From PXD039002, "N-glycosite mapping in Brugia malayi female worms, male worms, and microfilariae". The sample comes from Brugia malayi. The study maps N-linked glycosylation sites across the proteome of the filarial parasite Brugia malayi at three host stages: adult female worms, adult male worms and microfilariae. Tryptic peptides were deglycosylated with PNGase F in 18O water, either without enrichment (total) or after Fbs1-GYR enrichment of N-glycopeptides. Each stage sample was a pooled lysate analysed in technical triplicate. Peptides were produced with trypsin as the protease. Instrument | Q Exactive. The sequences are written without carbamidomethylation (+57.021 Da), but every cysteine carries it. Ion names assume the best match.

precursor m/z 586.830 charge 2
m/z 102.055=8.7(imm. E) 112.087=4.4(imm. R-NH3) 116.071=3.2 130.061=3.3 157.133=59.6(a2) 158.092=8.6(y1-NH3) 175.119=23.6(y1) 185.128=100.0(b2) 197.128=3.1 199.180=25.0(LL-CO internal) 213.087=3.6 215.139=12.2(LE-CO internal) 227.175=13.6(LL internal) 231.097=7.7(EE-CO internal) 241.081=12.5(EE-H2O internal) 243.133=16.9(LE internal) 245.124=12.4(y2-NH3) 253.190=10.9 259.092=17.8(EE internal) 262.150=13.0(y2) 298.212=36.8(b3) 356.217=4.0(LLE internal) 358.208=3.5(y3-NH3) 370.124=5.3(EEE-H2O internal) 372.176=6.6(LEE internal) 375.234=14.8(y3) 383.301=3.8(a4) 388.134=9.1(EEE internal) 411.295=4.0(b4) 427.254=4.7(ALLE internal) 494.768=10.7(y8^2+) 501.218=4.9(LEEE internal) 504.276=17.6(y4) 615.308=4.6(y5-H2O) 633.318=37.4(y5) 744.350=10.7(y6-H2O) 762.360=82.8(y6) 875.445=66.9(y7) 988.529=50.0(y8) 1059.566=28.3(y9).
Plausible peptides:
1. IALLEEEISR: confident
Modifications: none | Molecular formula: C51H89N13O18 | Share of listed intensity explained: 97% | Bond coverage: 9 of 9